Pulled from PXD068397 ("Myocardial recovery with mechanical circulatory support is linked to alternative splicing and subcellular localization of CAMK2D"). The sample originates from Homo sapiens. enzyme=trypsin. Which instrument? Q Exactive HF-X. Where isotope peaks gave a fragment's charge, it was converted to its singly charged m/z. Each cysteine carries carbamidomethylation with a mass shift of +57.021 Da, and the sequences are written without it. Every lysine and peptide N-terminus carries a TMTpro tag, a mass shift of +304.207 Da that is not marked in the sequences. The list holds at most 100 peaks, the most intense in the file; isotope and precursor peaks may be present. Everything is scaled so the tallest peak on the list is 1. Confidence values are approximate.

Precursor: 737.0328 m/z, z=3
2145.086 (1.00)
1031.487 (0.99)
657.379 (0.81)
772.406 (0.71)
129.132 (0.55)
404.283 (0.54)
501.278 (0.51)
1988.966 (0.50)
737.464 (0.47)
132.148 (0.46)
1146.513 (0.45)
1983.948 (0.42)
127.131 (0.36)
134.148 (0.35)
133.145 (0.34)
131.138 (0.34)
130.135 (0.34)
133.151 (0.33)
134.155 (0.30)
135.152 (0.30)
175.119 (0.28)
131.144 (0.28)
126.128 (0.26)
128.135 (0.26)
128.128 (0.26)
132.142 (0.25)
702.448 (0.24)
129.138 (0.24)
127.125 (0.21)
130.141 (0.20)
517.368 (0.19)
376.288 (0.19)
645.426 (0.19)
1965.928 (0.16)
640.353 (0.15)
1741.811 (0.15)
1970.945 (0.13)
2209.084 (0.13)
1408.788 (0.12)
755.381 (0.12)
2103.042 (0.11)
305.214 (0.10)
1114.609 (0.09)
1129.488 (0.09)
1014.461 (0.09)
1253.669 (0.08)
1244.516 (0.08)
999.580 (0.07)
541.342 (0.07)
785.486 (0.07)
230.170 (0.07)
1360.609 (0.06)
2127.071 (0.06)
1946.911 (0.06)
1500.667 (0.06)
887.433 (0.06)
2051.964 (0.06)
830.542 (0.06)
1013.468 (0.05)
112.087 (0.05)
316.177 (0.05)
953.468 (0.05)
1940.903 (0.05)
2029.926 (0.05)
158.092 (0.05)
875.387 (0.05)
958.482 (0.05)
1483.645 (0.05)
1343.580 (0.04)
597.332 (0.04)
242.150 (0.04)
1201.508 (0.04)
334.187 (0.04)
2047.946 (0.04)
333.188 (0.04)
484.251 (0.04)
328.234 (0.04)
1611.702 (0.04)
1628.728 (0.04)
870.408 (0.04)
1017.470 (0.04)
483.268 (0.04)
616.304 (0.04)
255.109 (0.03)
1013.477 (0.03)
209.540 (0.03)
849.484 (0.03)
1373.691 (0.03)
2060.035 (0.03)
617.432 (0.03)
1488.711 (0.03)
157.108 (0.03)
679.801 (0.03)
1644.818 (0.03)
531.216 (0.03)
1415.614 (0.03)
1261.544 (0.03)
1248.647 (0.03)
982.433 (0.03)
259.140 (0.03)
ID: VLQGM(ox)VDDGSDDRPAGTR, probability 99%
Elemental formula: C83[13C]7H150N26[15N]2O34S; Calculated monoisotopic mass: 2208.0765 Da; Precursor error: +0.0 ppm; Share of listed intensity explained: 75%; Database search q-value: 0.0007; Observed mass: 2208.077 Da
Fragment matches: 112.087 [immonium R-NH3] | 126.128 [reporter ion] | 127.125 [reporter ion] | 127.131 [reporter ion] | 128.128 [reporter ion] | 128.135 [reporter ion] | 129.132 [reporter ion] | 129.138 [reporter ion] | 130.135 [reporter ion] | 130.141 [reporter ion] | 131.138 [reporter ion] | 131.144 [reporter ion] | 132.142 [reporter ion] | 132.148 [reporter ion] | 133.145 [reporter ion] | 133.151 [reporter ion] | 134.148 [reporter ion] | 134.155 [reporter ion] | 135.152 [reporter ion] | 157.108 [y1-H2O] | 158.092 [y1-NH3] | 175.119 [y1] | 242.150 [int(LQ)] | 259.140 [y2-NH3] | 305.214 [cleaved tag] | 333.188 [y3] | 376.288 [a1] | 404.283 [b1] | 483.268 [y5-H2O] | 484.251 [y5-NH3] | 501.278 [y5] | 517.368 [b2] | 617.432 [a3] | 640.353 [y6-NH3] | 645.426 [b3] | 657.379 [y6] | 702.448 [b4] | 755.381 [y7-NH3] | 772.406 [y7] | 785.486 [b5-CH4SO] | 849.484 [b5] | 870.408 [y8-NH3] | 887.433 [y8] | 999.580 [b7-CH4SO] | 1013.477 [y10-H2O] | 1014.461 [y10-NH3] | 1031.487 [y10] | 1114.609 [b8-CH4SO] | 1129.488 [y11-NH3] | 1146.513 [y11] | 1244.516 [y12-NH3] | 1261.544 [y12] | 1343.580 [y13-NH3] | 1360.609 [y13] | 1373.691 [b11-CH4SO] | 1488.711 [b12-CH4SO] | 1500.667 [y15-CH4SO] | 1628.728 [y16-CH4SO] | 1644.818 [b13-CH4SO] | 1741.811 [y17-CH4SO] | 2209.084 [precursor]